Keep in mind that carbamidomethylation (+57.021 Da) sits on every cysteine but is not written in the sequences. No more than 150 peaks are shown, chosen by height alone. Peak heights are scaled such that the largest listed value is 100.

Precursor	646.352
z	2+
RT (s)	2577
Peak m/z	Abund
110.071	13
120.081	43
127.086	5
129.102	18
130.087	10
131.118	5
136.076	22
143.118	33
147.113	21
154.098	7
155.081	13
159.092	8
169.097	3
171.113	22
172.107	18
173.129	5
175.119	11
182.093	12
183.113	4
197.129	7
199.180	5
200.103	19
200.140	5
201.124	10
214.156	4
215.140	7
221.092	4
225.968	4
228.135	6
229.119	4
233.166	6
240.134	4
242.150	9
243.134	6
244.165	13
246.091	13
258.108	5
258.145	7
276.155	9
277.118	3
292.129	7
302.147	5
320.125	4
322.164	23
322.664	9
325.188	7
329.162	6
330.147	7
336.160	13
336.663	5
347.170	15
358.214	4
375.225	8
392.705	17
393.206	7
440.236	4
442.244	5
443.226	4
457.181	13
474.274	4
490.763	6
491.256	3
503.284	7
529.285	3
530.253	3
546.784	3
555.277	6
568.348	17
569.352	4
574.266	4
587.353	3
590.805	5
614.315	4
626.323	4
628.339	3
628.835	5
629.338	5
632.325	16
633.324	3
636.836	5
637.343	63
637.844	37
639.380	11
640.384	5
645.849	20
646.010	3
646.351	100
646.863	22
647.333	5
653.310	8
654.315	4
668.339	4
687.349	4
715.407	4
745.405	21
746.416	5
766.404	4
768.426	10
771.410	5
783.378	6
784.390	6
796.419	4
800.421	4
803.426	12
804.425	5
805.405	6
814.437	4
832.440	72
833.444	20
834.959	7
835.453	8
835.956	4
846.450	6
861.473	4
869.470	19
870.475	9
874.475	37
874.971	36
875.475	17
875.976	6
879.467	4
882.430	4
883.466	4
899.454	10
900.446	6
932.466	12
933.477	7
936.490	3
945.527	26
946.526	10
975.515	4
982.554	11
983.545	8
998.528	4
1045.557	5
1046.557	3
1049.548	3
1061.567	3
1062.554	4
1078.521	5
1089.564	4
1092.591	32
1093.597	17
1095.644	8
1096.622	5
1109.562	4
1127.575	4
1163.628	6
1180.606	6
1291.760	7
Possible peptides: {"QAFLSLEQVEK": 0.90}
Share of listed intensity explained: 46%
Bond coverage: 10 of 10
Observed mass: 1290.689 Da
Order not fixed by the main ion series: none
Identified fragments:
| m/z | ion |
|---|---|
| 147.113 | y(1) |
| 276.155 | y(2) |
| 375.225 | y(3) |
| 503.284 | y(4) |
| 632.325 | y(5) |
| 745.405 | y(6) |
| 832.440 | y(7) |
| 945.527 | y(8) |
| 1092.591 | y(9) |
| 1163.628 | y(10) |
| 200.103 | b(2) |
| 347.170 | b(3) |
| 129.102 | y(1)-H2O |
| 130.087 | y(1)-NH3 |
| 258.145 | y(2)-H2O |
| 614.315 | y(5)-H2O |
| 814.437 | y(7)-H2O |
| 182.093 | b(2)-H2O |
| 329.162 | b(3)-H2O |
| 330.147 | b(3)-NH3 |
| 442.244 | b(4)-H2O |
| 443.226 | b(4)-NH3 |
| 771.410 | b(7)-H2O |
| 899.454 | b(8)-H2O |
| 900.446 | b(8)-NH3 |
| 998.528 | b(9)-H2O |
| 1127.575 | b(10)-H2O |
| 172.107 | a(2) |
| 637.343 | prec-H2O^2 |
| 646.351 | prec^2 |
| 173.129 | int(LS-CO) |
| 183.113 | int(LS-H2O) |
| 200.140 | int(QV-CO) |
| 201.124 | int(LS) |
| 215.140 | int(LE-CO) |
| 228.135 | int(QV) |
| 229.119 | int(VE) |
| 243.134 | int(LE) |
| 258.108 | int(EQ) |
| 120.081 | F immonium |
| 633.324 | y(5) isotope |
| 637.844 | prec-H2O^2 isotope |
| 833.444 | y(7) isotope |
| 946.526 | y(8) isotope |
| 1093.597 | y(9) isotope |

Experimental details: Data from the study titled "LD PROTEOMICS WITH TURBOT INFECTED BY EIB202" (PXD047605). Organism of origin: Scophthalmus maximus. Recorded for this sample: material: liver lipid droplets; time: 48 hours post-injection; treatment: PBS injection (control). Digestion enzyme: trypsin. Fragment spectra were generated by HCD and measured on Q Exactive HF.